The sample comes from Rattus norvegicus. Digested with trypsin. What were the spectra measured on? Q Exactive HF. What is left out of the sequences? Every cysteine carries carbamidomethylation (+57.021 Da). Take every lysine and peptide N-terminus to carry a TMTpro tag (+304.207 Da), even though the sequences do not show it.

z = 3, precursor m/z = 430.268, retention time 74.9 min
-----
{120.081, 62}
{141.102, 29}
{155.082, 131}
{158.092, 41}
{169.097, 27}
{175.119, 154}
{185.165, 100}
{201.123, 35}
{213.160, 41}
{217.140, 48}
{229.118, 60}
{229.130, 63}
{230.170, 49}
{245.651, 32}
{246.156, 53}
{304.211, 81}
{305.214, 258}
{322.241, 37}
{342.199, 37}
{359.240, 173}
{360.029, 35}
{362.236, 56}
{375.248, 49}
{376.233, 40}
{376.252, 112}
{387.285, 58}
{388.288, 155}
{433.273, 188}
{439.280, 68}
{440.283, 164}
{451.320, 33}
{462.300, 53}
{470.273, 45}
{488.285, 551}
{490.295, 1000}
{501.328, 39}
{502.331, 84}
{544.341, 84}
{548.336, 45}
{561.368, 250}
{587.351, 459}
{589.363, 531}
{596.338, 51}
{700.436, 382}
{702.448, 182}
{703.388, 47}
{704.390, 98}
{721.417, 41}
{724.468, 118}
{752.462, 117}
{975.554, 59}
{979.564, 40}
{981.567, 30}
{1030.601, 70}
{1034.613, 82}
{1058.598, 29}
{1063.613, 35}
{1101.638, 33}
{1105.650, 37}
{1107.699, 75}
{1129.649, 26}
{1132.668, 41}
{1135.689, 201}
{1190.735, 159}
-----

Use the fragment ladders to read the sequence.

The precursor sits at m/z 430.268 with charge 3+, so the neutral mass is 1287.782 Da.

From the C-terminus, the y series, with water plus one proton (19.018) as its origin:
y1 175.119: +156.101 = R
y2 246.156: +71.037 = A
y3 359.240: +113.084 = L/I
y4 488.285: +129.045 = E
y5 587.351: +99.066 = V
y6 700.436: +113.085 = L/I
Going from the last y ion to the whole peptide (MH+): 588.35 = a gap, perhaps F + H, or Q + R, after taking off the terminal +304.21

Start at 1.007 (a proton) and follow the b series from the N-terminus:
b1 433.273: +432.266 = Q with the terminal +304.21
b2 490.295: +57.022 = G
b3 589.363: +99.068 = V
b4 702.448: +113.085 = L/I

The spectrum is assigned to QGVLVELAR, calculated mass 1287.784 Da. The masses do not tell L from I, so that choice is not read from the ladders.

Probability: 99%
Identified fragments: 158.092: y1-NH3, 175.119: y1, 185.165: int(VL-CO), 201.123: int(VE-CO), 213.160: int(VL), 229.118: int(VE), 229.130: y2-NH3, 246.156: y2, 305.214: cleaved tag, 359.240: y3, 433.273: b1, 462.300: a2, 470.273: y4-H2O, 488.285: y4, 490.295: b2, 561.368: a3, 587.351: y5, 589.363: b3, 700.436: y6, 702.448: b4